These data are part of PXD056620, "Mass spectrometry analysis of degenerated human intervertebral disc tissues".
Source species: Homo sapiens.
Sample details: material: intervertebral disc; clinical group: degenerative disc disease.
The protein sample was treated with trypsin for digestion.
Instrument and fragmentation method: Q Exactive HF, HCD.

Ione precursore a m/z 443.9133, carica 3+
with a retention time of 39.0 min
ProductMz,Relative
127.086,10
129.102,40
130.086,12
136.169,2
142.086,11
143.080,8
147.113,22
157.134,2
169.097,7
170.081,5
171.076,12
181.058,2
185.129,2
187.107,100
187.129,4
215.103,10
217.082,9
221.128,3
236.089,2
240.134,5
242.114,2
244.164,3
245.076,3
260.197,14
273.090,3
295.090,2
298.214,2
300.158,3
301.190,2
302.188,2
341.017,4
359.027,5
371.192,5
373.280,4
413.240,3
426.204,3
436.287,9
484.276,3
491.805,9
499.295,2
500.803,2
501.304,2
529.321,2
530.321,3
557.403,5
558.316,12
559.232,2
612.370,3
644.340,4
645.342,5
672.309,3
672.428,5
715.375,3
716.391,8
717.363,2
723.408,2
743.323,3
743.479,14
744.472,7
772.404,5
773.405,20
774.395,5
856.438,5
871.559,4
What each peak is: y1 +K 147.113, y2 +I 260.197, y3 +L 373.280, y5 +IA 557.403, y6 +D 672.428, y7 +A 743.479, y8 +K 871.559, y8^2+ 436.287, y9^2+ +E 500.803, y10^2+ +D 558.316, b2 +DV 215.103, y1-H2O 129.102, y1-NH3 130.086, y9-H2O^2+ 491.805, a2 187.107, int. IA-CO 157.134, int. IA 185.129, int. DE-CO 217.082, int. DE 245.076, int. IAL 298.214, int. ADIA 371.192, int. DIAL 413.240, y9^2+ isotope 501.304
Proposed peptides: {"DVDEKADIALIK": "firm"}
Monoisotopic mass: 1328.7187 Da
Mass error: -0.5 ppm
Intensity explained: 61%
Bonds covered: 9 of 11
Measured neutral mass: 1328.718 Da
Residues the ladder does not order: D1-V2, I8-A9